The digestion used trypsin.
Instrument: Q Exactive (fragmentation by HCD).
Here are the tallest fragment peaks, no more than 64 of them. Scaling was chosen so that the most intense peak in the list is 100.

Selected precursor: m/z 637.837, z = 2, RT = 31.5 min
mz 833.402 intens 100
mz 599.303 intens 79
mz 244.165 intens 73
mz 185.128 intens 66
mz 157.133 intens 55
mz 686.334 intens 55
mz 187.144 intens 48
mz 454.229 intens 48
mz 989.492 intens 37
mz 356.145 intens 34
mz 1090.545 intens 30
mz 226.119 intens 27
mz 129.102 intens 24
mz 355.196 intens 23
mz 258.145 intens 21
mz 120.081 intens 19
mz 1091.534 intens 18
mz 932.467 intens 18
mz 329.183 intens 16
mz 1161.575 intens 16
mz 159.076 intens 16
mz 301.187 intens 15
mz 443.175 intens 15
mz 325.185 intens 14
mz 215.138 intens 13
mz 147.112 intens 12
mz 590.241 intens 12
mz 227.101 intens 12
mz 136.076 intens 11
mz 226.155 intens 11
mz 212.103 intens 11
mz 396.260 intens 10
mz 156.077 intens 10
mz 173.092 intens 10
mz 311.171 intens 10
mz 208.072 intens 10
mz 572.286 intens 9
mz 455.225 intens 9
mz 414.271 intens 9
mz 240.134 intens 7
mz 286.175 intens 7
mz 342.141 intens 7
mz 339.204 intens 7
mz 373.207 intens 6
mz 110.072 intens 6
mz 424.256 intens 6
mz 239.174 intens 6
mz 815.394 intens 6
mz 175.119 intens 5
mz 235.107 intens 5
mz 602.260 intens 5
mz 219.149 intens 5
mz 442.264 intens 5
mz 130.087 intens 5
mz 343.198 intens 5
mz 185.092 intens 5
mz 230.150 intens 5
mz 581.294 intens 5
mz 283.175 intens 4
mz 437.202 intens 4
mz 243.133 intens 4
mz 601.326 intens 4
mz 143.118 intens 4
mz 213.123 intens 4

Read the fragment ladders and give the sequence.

The precursor has m/z 637.837 and charge 2+, which gives a neutral mass of 1273.659 Da.

In the y series, reading runs from the C-terminus and begins at water plus a proton (19.018):
y1 147.112: +128.094 = K
y2 244.165: +97.053 = P
y3 373.207: +129.042 = E
y5 599.303: +226.096 = a gap that fits E + P (order open)
y6 686.334: +87.031 = S
y7 833.402: +147.068 = F
y8 932.467: +99.065 = V
y9 989.492: +57.025 = G
y10 1090.545: +101.053 = T
y11 1161.575: +71.030 = A
Beyond the last y ion, up to the whole peptide (MH+): 113.09 = L/I

Starting from a proton (1.007), the b series reads from the N-terminus:
b2 185.128: +184.121 = a gap that fits A + L/I (order open)
b3 286.175: +101.047 = T
b4 343.198: +57.023 = G
b5 442.264: +99.066 = V

Together the steps give LATGVFS{226.096}EPK, with each open stretch written as its mass. Leu and Ile weigh the same, so both are written L.

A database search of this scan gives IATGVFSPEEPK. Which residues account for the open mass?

- PE: calculated 226.095, observed 226.096
The whole peptide comes to 1273.655 Da, against 1273.659 measured.

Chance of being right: 99%
Annotated peaks: 120.081 (immonium F) | 129.102 (y1-H2O) | 130.087 (y1-NH3) | 147.112 (y1) | 157.133 (a2) | 159.076 (int TG) | 173.092 (int AT) | 185.092 (int SP) | 185.128 (b2) | 226.155 (y2-H2O) | 227.101 (int PE) | 235.107 (int FS) | 240.134 (int TGV-H2O) | 244.165 (y2) | 258.145 (int TGV) | 286.175 (b3) | 325.185 (b4-H2O) | 329.183 (int ATGV) | 343.198 (b4) | 355.196 (y3-H2O) | 356.145 (int PEE) | 373.207 (y3) | 414.271 (a5) | 424.256 (b5-H2O) | 442.264 (b5) | 443.175 (int SPEE) | 572.286 (y11-H2O²⁺) | 581.294 (y11²⁺) | 599.303 (y5) | 686.334 (y6) | 815.394 (y7-H2O) | 833.402 (y7) | 932.467 (y8) | 989.492 (y9) | 1090.545 (y10) | 1161.575 (y11)